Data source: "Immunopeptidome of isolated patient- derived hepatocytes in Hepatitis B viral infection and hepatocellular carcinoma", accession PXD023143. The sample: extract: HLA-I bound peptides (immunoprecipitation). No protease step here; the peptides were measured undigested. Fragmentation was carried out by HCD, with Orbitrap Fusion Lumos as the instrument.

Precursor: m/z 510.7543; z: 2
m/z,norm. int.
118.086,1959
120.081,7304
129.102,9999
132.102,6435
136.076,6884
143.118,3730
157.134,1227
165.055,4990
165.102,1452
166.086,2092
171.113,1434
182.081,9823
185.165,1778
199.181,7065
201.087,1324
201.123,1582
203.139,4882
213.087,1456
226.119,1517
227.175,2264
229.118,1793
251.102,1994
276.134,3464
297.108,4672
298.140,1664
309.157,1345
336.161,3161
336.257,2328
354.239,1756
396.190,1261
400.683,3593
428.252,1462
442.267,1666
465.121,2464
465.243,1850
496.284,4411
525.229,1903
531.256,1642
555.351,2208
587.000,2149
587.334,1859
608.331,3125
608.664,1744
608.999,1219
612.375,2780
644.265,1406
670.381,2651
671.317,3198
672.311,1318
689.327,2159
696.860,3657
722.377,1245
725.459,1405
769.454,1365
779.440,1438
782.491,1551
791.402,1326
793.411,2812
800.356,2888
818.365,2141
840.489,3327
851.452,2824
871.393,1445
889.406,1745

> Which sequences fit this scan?
FQSPAGTEAL
Certainty: 0.99

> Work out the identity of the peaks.
120.081 (Imm-F) | 132.102 (y1) | 203.139 (y2) | 276.134 (b2) | 671.317 (b7-18) | 800.356 (b8-18) | 689.327 (b7) | 818.365 (b8) | 889.406 (b9) | 531.256 (b5) | 226.119 (internal PAG) | 871.393 (b9-18)

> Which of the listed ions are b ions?
b2, b5, b7, b8 and b9.

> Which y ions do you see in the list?
y1 and y2.

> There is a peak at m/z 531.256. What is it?
Peak m/z 531.256 -> b5: the first 5 residues (FQSPA), charge 1+.

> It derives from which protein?
Alpha-1B-glycoprotein (A1BG, P04217), residues 349 to 358.